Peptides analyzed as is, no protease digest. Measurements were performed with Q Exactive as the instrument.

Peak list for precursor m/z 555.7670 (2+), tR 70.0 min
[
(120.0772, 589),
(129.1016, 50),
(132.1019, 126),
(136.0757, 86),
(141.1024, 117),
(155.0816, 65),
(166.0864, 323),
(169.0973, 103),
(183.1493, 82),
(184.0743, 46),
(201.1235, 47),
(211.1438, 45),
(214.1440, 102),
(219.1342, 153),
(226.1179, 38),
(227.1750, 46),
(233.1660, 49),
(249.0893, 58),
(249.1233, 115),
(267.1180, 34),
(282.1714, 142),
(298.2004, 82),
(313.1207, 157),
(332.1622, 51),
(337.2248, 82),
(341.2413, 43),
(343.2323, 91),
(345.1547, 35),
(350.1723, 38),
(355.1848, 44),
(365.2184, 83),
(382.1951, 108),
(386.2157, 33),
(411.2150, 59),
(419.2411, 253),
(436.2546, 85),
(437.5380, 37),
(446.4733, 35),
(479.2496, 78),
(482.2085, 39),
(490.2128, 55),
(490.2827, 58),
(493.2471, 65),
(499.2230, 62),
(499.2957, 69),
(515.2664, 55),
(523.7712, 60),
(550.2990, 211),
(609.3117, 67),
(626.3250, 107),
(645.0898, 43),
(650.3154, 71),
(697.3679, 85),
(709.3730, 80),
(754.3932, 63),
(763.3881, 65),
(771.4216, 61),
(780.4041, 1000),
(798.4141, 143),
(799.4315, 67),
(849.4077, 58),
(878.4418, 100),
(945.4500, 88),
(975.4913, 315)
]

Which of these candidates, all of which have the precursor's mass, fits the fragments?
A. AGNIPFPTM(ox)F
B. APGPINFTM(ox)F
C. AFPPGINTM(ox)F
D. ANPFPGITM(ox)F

Answer: B
b and y ions that find a matching peak: 5 for A, 9 for B, 5 for C and 5 for D.

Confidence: 99%
Peak identities: a2 = 141.1024 | y1 = 166.0864 | b2 = 169.0973 | b3 = 226.1179 | y2-CH4SO = 249.1233 | y2 = 313.1207 | y3-CH4SO = 350.1723 | PGPI internal = 365.2184 | b5 = 436.2546 | prec-CH4SO++ = 523.7712 | b6 = 550.2990 | b7 = 697.3679 | b8-H2O = 780.4041 | b8 = 798.4141 | y8-CH4SO = 878.4418 | b9 = 945.4500 | y9-CH4SO = 975.4913